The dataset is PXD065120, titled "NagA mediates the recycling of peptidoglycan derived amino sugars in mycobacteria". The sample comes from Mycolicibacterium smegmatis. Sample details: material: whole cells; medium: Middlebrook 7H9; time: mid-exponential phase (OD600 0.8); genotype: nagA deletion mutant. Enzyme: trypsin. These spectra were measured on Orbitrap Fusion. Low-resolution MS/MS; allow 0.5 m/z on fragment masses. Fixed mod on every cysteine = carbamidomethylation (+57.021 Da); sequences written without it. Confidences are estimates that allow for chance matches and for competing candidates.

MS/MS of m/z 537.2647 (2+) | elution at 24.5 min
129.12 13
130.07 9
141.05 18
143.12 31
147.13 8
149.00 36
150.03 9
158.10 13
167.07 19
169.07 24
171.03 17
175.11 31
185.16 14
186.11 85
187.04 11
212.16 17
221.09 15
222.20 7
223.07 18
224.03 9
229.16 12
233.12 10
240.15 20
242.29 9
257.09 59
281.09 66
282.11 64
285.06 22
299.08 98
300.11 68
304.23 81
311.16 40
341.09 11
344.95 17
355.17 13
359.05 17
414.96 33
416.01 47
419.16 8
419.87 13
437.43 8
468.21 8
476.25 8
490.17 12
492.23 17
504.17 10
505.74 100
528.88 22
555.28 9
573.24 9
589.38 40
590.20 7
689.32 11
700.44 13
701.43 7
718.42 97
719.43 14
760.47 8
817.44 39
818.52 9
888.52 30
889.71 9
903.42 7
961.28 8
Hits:
1. ANAVEVADER (prob. 99%)
Modifications: none; Mass error: -0.1 ppm; Explained intensity: 37%; Backbone bonds with an ion: 8 of 9; Observed mass: 1072.515 Da
Fragment assignments:
129.12 13 ?
130.07 9 ?
141.05 18 ?
143.12 31 ?
147.13 8 ?
149.00 36 ?
150.03 9 ?
158.10 13 a(2) or y(1)-NH3
167.07 19 ?
169.07 24 b(2)-NH3
171.03 17 ?
175.11 31 y(1)
185.16 14 ?
186.11 85 b(2)
187.04 11 ?
212.16 17 ?
221.09 15 ?
222.20 7 ?
223.07 18 ?
224.03 9 ?
229.16 12 a(3)
233.12 10 ?
240.15 20 b(3)-NH3
242.29 9 ?
257.09 59 b(3)
281.09 66 ?
282.11 64 ?
285.06 22 ?
299.08 98 ?
300.11 68 ?
304.23 81 y(2)
311.16 40 ?
341.09 11 ?
344.95 17 ?
355.17 13 ?
359.05 17 ?
414.96 33 ?
416.01 47 ?
419.16 8 y(3)
419.87 13 ?
437.43 8 ?
468.21 8 b(5)-NH3
476.25 8 ?
490.17 12 y(4)
492.23 17 ?
504.17 10 ?
505.74 100 ?
528.88 22 ?
555.28 9 ?
573.24 9 ?
589.38 40 y(5)
590.20 7 y(5) 13C
689.32 11 ?
700.44 13 ?
701.43 7 ?
718.42 97 y(6)
719.43 14 y(6) 13C
760.47 8 ?
817.44 39 y(7)
818.52 9 y(7) 13C
888.52 30 y(8)
889.71 9 y(8) 13C
903.42 7 ?
961.28 8 ?